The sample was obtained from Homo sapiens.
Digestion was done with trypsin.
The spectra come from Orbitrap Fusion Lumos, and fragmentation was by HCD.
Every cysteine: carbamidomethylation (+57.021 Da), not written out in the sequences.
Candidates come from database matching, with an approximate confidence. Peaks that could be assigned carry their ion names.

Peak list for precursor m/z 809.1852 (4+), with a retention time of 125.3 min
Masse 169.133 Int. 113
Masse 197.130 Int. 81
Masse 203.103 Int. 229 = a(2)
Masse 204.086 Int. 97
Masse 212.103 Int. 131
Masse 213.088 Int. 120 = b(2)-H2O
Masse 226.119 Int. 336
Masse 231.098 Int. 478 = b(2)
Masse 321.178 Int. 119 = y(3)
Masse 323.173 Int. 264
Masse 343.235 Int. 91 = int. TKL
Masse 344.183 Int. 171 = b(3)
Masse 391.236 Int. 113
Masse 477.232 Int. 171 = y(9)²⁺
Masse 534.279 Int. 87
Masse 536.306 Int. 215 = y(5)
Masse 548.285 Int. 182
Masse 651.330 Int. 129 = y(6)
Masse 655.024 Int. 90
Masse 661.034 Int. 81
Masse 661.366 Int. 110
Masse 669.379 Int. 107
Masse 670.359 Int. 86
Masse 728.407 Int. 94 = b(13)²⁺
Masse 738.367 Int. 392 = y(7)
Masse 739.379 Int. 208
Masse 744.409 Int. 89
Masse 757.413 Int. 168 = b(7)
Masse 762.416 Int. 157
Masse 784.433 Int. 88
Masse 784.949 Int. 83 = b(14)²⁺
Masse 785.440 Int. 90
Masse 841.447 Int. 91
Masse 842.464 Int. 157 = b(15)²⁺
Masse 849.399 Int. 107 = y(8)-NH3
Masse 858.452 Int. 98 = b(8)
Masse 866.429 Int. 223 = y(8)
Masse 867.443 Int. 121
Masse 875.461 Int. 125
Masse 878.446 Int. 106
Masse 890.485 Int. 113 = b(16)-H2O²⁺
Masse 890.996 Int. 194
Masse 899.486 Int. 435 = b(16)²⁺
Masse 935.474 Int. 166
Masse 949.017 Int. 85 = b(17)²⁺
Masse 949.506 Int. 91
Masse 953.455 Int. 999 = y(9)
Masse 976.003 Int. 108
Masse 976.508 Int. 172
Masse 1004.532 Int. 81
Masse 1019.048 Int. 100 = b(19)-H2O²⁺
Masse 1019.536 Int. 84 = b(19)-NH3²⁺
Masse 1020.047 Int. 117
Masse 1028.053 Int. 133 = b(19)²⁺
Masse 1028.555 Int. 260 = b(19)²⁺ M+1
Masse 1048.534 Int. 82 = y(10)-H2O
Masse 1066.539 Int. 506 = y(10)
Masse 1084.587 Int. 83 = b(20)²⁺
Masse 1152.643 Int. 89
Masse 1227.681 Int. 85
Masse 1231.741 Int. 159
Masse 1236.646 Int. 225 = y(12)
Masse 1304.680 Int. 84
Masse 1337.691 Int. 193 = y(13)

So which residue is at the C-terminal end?
Residue: lysine (K).

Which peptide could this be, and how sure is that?
TELADKVTKLQVELDNVTGLLSQSDSKSSK (confidence 99%)

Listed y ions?
y3, y5, y6, y7, y8, y9, y10, y12 and y13.